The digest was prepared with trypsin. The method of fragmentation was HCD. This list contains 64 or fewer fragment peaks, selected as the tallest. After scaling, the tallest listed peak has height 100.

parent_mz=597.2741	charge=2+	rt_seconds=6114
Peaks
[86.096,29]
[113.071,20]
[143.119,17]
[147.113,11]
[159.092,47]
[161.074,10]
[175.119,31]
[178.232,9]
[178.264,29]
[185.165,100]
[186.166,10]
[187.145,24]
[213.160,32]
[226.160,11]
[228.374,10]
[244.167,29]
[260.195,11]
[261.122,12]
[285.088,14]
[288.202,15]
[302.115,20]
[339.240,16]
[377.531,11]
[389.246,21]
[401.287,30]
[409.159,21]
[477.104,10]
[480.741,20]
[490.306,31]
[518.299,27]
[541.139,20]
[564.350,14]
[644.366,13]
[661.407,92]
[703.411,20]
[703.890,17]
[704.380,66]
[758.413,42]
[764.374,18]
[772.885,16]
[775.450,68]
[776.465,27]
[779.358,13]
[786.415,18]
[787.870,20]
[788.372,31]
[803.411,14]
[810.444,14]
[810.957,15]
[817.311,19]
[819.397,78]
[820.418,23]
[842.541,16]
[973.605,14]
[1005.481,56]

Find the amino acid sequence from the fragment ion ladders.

Neutral mass 1192.534 Da (precursor m/z 597.2741, 2+).

y series read C-terminus first; origin at water plus a proton (19.018):
y1 175.119: +156.101 = R
y2 288.202: +113.083 = L/I
y3 389.246: +101.044 = T
y4 518.299: +129.053 = E
y5 704.380: +186.081 = W
y6 819.397: +115.017 = D
y7 1005.481: +186.084 = W
Taking the last y ion from MH+ leaves 188.06 = possibly G + M, or S + T (order not shown)

Sequence with mass gaps: [gap 188.06]WDWETLR. L stands for leucine or isoleucine, which have the same mass.

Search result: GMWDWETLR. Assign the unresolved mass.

188.06: GM, 188.062 by calculation
Calculated mass 1192.534 Da; observed 1192.534 Da.

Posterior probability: 0.99
Fragment ions:
86.096,immonium L/I
159.092,immonium W
161.074,a2
175.119,y1
288.202,y2
389.246,y3
518.299,y4
704.380,y5
819.397,y6
1005.481,y7